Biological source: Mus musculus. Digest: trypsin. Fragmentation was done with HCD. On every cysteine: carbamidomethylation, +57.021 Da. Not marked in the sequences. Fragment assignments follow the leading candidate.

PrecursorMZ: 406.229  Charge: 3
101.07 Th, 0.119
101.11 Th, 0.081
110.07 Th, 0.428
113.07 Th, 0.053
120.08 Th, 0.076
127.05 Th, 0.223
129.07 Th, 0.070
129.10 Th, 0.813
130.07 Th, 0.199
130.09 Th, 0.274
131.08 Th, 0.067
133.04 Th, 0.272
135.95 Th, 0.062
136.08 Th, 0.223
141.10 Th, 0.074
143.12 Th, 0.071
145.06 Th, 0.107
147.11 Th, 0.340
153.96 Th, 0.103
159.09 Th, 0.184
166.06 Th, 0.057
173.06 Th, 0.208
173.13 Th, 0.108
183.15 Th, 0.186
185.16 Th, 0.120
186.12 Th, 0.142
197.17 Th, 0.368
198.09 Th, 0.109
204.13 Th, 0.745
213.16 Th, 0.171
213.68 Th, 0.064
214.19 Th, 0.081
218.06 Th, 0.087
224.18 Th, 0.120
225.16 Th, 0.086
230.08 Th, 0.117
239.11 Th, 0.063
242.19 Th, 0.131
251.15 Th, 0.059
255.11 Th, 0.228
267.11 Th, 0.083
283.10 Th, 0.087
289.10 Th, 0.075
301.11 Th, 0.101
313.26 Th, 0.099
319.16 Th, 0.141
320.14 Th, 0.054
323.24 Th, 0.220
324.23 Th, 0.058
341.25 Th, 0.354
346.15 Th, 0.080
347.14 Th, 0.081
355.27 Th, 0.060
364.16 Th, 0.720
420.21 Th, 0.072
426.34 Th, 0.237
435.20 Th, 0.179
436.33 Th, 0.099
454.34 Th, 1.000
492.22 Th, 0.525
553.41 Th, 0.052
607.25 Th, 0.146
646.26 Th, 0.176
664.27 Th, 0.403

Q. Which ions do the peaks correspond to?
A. y1 +K 147.11, y2 +G 204.13, y3 +C 364.16, y4 +A 435.20, y5 +G 492.22, y6 +D 607.25, y7 +G 664.27, b2 +KL 242.19, b3 +V 341.25, b4 +I 454.34, b5 +V 553.41, y1-H2O 129.10, y1-NH3 130.09, y2-H2O 186.12, y3-H2O 346.15, y3-NH3 347.14, y7-H2O 646.26, b2-H2O 224.18, b2-NH3 225.16, b3-H2O 323.24, b3-NH3 324.23, b4-H2O 436.33, a1 101.11, a2 214.19, a3 313.26, a4 426.34, internal GA-CO 101.07, internal GA 129.07, internal GD-CO 145.06, internal GD 173.06, internal LV-CO 185.16, internal LV 213.16, internal CG 218.06, internal GDG 230.08, internal GAC 289.10, internal GDGA 301.11, Imm-C(cam) 133.04

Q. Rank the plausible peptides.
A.
#1 KLVIVGDGACGK - 0.99

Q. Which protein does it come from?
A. Transforming protein RhoA (Rhoa, Q9QUI0), residues 7 to 18; number of other genes with the same peptide: 2.

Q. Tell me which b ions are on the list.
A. b2, b3, b4 and b5.

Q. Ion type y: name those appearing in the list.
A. y1, y2, y3, y4, y5, y6 and y7.

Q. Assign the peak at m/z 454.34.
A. m/z 454.34 is identified as b4, representing the first 4 residues (KLVI), charge 1+.